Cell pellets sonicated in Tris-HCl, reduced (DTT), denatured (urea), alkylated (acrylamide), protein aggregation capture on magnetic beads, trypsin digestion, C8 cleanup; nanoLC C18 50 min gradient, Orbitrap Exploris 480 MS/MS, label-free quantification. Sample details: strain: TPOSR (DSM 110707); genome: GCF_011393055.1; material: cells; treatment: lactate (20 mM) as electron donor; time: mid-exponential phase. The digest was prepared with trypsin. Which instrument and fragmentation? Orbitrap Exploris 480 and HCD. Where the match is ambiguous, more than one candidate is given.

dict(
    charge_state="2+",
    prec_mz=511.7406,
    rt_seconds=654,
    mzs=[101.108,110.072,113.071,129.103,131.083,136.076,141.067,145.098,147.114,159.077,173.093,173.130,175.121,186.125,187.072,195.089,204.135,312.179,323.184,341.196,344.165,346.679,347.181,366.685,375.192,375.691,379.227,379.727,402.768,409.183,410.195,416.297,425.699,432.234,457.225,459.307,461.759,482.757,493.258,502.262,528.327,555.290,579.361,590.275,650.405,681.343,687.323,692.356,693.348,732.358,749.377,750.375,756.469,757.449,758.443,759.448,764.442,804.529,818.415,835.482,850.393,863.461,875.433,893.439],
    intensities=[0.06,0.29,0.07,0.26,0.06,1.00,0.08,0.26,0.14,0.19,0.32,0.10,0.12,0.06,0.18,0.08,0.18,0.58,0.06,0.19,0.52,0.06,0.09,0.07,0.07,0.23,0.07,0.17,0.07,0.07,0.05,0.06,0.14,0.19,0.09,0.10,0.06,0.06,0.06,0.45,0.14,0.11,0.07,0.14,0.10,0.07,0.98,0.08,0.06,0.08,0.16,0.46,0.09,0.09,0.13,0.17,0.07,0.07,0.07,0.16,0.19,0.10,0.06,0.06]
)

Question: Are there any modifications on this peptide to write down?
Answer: None to report.

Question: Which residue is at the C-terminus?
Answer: Arginine [R].

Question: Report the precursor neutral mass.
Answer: 1021.467 Da, i.e. (m/z − 1.00728) × 2.

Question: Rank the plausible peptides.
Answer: TAYPYDHR
Match confidence: almost certain, 99%
Other possibilities: -

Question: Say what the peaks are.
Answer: immonium Y (136.08), y5 (687.32), y2 (312.18), y5^2 (344.17), b2 (173.09), immonium H (110.07), a2 (145.10), y6 (850.39), y6^2 (425.70), y4 (590.28), y1 (175.12)

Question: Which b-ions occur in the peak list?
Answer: b2.